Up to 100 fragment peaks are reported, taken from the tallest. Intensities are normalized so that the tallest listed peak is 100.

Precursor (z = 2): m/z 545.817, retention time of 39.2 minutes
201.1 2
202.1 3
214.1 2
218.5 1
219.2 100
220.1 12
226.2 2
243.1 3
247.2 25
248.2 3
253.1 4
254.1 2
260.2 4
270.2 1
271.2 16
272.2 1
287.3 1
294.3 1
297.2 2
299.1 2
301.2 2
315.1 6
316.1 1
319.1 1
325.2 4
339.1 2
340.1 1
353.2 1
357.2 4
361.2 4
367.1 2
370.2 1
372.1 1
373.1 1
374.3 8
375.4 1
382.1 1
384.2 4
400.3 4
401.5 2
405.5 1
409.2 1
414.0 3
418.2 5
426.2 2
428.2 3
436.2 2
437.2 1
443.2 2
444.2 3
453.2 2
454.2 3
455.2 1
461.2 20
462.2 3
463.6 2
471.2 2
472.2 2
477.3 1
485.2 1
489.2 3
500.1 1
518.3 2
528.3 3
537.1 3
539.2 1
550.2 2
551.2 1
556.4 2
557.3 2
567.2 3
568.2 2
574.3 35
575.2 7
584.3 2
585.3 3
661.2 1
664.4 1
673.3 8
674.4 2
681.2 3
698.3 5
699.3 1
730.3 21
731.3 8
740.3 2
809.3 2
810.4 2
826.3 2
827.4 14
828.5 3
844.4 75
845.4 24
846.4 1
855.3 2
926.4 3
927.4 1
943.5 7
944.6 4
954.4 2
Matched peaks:
m/z 260.2: y2 +IK
m/z 374.3: y3 +N
m/z 461.2: y4 +S
m/z 574.3: y5 +L
m/z 673.3: y6 +V
m/z 730.3: y7 +G
m/z 844.4: y8 +N
m/z 943.5: y9 +V
m/z 247.2: b2 +FV
m/z 361.2: b3 +N
m/z 418.2: b4 +G
m/z 243.1: y2-17
m/z 444.2: y4-17
m/z 556.4: y5-18
m/z 827.4: y8-17
m/z 400.3: b4-18
m/z 219.2: a2
m/z 375.4: y3 isotope
m/z 462.2: y4 isotope
m/z 575.2: y5 isotope
m/z 674.4: y6 isotope
m/z 731.3: y7 isotope
m/z 828.5: y8-17 isotope
m/z 845.4: y8 isotope
Candidate: FVNGVLSNIK (prob. 0.99)
Matched intensity: 68%; Bonds covered: 8 of 9; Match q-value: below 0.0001

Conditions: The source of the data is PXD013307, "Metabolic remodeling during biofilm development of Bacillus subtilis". Source organism: Bacillus subtilis subsp. subtilis NCIB 3610 = ATCC 6051 = DSM 10. Recorded for this sample: strain: NCIB 3610; material: pellicle biofilm cells; time: 32 h. The peptides come from proteins digested with trypsin. These are HCD spectra. The fragment scans are low resolution (about ±0.5 m/z).